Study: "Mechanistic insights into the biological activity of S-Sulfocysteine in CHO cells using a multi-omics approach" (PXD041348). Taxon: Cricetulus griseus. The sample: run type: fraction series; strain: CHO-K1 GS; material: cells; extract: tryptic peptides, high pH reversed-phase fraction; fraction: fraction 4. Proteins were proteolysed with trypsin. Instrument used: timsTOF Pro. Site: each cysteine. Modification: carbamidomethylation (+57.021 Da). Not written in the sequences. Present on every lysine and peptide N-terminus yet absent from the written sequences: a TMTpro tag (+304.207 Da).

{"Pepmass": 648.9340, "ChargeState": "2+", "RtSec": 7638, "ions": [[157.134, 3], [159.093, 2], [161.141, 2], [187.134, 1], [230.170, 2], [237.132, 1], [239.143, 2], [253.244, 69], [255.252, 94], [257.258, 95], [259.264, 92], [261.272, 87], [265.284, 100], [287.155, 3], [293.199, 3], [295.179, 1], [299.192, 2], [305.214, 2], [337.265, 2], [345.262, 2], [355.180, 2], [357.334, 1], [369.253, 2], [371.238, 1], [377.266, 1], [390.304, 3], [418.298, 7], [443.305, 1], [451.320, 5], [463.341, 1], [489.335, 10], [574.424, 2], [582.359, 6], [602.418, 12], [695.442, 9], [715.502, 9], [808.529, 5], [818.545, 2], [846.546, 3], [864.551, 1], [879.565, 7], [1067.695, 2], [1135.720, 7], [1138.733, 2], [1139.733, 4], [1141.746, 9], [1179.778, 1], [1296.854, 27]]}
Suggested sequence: unidentified
Measured neutral mass: 1295.853 Da